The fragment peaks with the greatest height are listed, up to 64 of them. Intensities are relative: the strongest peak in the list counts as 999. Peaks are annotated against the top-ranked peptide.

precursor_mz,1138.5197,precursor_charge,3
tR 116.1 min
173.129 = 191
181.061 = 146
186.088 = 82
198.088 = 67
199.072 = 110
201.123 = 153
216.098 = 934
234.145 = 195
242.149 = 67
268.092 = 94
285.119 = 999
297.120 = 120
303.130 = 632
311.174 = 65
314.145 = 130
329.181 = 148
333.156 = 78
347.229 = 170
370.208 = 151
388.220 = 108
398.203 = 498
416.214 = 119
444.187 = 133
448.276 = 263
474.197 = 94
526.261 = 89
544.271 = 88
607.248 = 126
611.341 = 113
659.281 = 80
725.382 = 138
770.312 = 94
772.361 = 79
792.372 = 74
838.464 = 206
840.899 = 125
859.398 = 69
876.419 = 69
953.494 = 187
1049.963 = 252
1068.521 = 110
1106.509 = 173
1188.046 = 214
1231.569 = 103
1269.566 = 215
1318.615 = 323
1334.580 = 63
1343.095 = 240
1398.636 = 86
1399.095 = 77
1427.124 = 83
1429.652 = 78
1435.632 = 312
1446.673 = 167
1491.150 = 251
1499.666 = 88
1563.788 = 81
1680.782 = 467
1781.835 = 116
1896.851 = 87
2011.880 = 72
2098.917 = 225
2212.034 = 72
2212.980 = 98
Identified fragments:
ion	m/z
b3-H2O+	285.119
b2+	216.098
b3+	303.130
b4-H2O+	398.203
y14+	1680.782
y11+	1318.615
y24++	1435.632
y4+	448.276
y18++	1049.963
y25-NH3++	1491.150
y22++	1343.095
y18+	2098.917
y21++	1269.566
y20++	1188.046
y7+	838.464
y2+	234.145
SI-CO internal	173.129
y8+	953.494
y19++	1106.509
y3+	347.229
y12+	1446.673
SI internal	201.123
QSI internal	329.181
y6+	725.382
QGQ internal	314.145
y14++	840.899
b4+	416.214
y15+	1781.835
y5+	611.341
y9+	1068.521
b2-NH3+	199.072
a4+	388.220
y10+	1231.569
b5-H2O+	526.261
y25++	1499.666
b5+	544.271
y16+	1896.851
y24-NH3++	1427.124
QG internal	186.088
y12-NH3+	1429.652
GQF internal	333.156
y13++	792.372
y17+	2011.880
b8-NH3+	859.398
b8+	876.419
b2-H2O+	198.088
IQ internal	242.149
QSI-H2O internal	311.174
y22-NH3++	1334.580
Leading candidate: SQSIQGQFYYISDDTPHQSYDDLNYTLSK
How sure: very strong, 99%
Other contenders: none
Modifications: none
Molecular formula: C151H217N37O54
Share of listed intensity explained: 87%
Bond coverage: 25 of 28
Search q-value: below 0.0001
Neutral mass: 3412.537 Da
Residues the ladder does not order: S1-Q2, G6-Q7, S28-K29

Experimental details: Organism: Rattus norvegicus. Sample conditions: strain: Sprague-Dawley; material: liver; treatment: none (standard diet alone); dose: 0 mg/kg body weight; medium: standard diet; time: 12 weeks. Peptides were generated by digestion with trypsin. MS instrument: Q Exactive | fragmentation: HCD.